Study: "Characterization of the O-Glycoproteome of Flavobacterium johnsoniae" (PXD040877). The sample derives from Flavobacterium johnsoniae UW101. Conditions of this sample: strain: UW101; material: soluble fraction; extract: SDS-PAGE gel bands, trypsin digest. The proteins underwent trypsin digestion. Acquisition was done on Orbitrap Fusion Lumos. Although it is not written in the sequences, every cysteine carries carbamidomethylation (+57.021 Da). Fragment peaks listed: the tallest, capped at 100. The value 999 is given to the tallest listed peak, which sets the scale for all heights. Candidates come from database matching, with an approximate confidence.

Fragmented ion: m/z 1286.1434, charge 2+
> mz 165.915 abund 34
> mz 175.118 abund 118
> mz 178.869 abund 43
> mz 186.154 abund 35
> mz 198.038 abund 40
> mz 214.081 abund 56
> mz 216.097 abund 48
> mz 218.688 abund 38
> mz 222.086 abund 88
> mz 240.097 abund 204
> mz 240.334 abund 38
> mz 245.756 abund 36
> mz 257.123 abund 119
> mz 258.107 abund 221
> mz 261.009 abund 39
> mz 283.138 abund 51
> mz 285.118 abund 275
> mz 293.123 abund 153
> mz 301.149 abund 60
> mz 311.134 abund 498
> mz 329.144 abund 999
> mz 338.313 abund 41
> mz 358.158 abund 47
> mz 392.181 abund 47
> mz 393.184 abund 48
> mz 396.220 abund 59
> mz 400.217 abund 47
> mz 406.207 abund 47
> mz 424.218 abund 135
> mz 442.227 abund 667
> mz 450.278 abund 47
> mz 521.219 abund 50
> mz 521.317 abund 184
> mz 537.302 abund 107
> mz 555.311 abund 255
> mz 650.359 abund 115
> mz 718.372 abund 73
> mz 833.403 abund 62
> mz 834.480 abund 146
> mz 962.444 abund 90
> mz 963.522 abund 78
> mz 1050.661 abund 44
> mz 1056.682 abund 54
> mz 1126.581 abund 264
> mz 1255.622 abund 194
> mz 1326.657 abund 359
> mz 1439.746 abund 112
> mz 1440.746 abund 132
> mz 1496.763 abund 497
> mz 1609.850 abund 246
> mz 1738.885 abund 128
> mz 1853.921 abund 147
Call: [+42.0106]-NTAILYDELGLAEYEAIEAFKR
Reliability: very likely, 90%
Modified residues: acetylation on the N-terminus | Elemental formula: C117H179N27O38 | Calculated monoisotopic mass: 2570.2904 Da | Share of listed intensity explained: 81% | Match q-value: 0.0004 | Order not shown by the fragments: N1-T2, A16-I17, F20-K21
Peak annotations: 175.118 is y1, 240.097 is b2-H2O, 258.107 is b2, 301.149 is a3, 311.134 is b3-H2O, 329.144 is b3, 358.158 is internal-DEL, 392.181 is internal-LYD, 424.218 is b4-H2O, 442.227 is b4, 450.278 is y3, 521.219 is internal-LYDE, 521.317 is y4, 537.302 is b5-H2O, 555.311 is b5, 650.359 is y5, 718.372 is b6, 833.403 is b7, 834.480 is y7, 962.444 is b8, 963.522 is y8, 1126.581 is y9, 1255.622 is y10, 1326.657 is y11, 1439.746 is y12, 1440.746 is y12 isotope, 1496.763 is y13, 1609.850 is y14, 1738.885 is y15, 1853.921 is y16